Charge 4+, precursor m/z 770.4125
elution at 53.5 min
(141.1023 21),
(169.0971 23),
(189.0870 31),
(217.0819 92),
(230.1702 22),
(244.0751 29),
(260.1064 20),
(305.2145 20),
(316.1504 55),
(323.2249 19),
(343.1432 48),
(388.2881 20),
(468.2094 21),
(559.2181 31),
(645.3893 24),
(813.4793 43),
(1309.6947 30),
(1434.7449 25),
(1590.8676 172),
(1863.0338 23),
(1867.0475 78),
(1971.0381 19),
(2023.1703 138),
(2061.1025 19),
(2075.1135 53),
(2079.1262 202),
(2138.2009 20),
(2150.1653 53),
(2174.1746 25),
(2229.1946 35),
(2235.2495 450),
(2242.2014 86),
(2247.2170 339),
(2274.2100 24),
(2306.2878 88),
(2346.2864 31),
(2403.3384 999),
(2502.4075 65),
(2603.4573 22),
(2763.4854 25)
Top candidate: SEVC(+57.02)TVPAPDK(+304.21)PALSEEEVERK(+304.21) - confident, 99%
Chemical formula: C120[13C]14H222N30[15N]4O45S; Calculated mass: 3077.6200 Da; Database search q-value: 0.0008; Residues the ladder does not order: S1-E2, P12-L14, S15-K22
Peak assignments:
| m/z | ion |
|---|---|
| 1309.6947 | y8 |
| 1590.8676 | y11 |
| 2023.1703 | y12 |
| 2138.2009 | y13 |
| 2235.2495 | y14 |
| 2306.2878 | y15 |
| 2403.3384 | y16 |
| 2502.4075 | y17 |
| 2603.4573 | y18 |
| 2763.4854 | y19 |
| 217.0819 | b2 |
| 316.1504 | b3 |
| 559.2181 | b5-H2O |
| 189.0870 | a2 |
| 141.1023 | int(PA-CO) |
| 169.0971 | int(PA) |
| 260.1064 | int(VC(+57.02)) |
| 645.3893 | int(PDK(+304.21)) |
| 813.4793 | int(PAPDK(+304.21)) |
| 305.2145 | cleaved tag |

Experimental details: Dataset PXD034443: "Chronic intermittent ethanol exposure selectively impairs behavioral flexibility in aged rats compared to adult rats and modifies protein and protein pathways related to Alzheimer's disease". The origin of the sample is Rattus norvegicus. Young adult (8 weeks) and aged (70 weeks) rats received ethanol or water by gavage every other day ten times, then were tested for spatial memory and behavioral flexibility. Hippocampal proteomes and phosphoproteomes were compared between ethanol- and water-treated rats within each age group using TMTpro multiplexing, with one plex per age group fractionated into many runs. Sample conditions: material: hippocampus; time: young adult (8 weeks old at start); tmt mix: ethanol gavage and water gavage rats; fraction: 11. Proteolytic enzyme: trypsin. Which instrument? Q Exactive HF.